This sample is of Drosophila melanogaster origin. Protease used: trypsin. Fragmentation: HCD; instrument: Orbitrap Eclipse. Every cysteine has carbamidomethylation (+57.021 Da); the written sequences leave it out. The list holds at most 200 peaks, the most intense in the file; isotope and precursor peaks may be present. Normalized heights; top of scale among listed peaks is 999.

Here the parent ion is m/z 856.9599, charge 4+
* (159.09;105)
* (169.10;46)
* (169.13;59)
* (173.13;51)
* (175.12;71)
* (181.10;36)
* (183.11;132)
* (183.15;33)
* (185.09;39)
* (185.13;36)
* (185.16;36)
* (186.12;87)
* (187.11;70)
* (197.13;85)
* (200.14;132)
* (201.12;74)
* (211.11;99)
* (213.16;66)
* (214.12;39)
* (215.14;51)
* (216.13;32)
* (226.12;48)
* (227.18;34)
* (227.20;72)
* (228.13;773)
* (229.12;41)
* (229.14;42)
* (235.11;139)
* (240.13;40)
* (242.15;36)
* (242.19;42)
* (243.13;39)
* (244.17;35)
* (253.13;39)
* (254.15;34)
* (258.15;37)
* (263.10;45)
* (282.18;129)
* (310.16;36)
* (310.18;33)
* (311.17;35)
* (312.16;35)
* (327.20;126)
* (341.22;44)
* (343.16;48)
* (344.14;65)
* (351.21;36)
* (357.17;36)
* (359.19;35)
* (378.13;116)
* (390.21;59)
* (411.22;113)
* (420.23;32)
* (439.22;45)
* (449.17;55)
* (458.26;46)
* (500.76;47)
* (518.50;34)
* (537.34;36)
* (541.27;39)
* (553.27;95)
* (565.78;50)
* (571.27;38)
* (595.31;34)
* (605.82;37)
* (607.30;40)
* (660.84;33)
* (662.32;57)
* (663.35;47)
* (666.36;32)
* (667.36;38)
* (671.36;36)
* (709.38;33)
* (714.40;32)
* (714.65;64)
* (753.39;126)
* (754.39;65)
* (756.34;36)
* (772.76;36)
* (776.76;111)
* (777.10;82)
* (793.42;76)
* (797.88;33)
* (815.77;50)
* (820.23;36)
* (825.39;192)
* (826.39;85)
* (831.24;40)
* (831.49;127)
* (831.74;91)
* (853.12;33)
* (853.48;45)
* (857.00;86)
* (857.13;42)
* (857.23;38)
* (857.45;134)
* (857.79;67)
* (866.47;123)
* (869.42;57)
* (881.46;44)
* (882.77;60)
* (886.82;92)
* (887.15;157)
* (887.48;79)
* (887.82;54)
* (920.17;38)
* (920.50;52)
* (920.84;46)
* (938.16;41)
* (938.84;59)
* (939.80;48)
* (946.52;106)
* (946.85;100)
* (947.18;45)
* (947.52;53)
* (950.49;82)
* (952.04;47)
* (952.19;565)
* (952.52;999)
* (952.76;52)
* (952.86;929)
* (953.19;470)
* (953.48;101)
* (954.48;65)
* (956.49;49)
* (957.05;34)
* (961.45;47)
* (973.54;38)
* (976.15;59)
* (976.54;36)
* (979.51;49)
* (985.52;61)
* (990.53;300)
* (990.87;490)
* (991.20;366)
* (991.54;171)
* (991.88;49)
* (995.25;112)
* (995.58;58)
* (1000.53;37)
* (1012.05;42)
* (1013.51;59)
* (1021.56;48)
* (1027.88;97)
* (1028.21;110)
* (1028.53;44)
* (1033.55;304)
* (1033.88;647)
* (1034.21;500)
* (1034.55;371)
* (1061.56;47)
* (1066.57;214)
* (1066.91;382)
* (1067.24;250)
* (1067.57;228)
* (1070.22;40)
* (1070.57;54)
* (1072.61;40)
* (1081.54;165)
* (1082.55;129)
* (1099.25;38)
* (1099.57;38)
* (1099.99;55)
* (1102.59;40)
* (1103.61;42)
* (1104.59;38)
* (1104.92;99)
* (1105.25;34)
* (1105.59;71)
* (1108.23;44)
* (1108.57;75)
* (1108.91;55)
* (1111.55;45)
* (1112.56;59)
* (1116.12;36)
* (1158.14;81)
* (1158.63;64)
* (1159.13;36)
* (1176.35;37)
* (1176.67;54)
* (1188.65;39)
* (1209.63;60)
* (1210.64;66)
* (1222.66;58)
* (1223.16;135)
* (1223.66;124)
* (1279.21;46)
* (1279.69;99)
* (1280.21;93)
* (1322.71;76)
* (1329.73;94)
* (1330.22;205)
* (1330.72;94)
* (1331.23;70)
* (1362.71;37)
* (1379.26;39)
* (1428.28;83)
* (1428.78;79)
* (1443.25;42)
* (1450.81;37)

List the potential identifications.
* LNVEDPVTLEYITRFIAQLKQKYTQSNGR (prob. 99%)

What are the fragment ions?
y1 (175.12), a2 (200.14), b2-NH3 (211.11), b2 (228.13), b2 M+1 (229.14), b3-NH3 (310.18), int DPV (312.16), b3 (327.20), int NVE (343.16), int VED (344.14), b4-NH3 (439.22), y9^2+ (541.27), b5 (571.27), y6 (662.32), y7 (825.39), y7 M+1 (826.39), y22^3+ (886.82), y22^3+ M+1 (887.15), y22^3+ M+2 (887.48), y22^3+ M+3 (887.82), y24^3+ (952.19), y24^3+ M+1 (952.52), y24^3+ M+2 (952.86), y24^3+ M+3 (953.19), y8 (953.48), b17-NH3^2+ (979.51), y25^3+ (990.53), y25^3+ M+1 (990.87), y25^3+ M+2 (991.20), y25^3+ M+3 (991.54), y26^3+ (1033.55), y26^3+ M+1 (1033.88), y26^3+ M+2 (1034.21), y26^3+ M+3 (1034.55), y27^3+ (1066.57), y27^3+ M+1 (1066.91), y27^3+ M+2 (1067.24), y27^3+ M+3 (1067.57), y9 (1081.54), y9 M+1 (1082.55), y28^3+ (1104.59), y28^3+ M+1 (1104.92), y28^3+ M+2 (1105.25), y19^2+ (1158.14), y19^2+ M+1 (1158.63), y19^2+ M+2 (1159.13), y10 (1209.63), y10 M+1 (1210.64), y20^2+ (1222.66), y20^2+ M+1 (1223.16), y20^2+ M+2 (1223.66), y21^2+ (1279.21), y11 (1322.71), y22^2+ (1329.73), y22^2+ M+1 (1330.22), y22^2+ M+2 (1330.72), y22^2+ M+3 (1331.23), y23^2+ (1379.26)

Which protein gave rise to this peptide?
Proteasome subunit alpha type-7-1 (Prosalpha4, P22769), residues 98 to 126.

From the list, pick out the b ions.
b2, b3 and b5.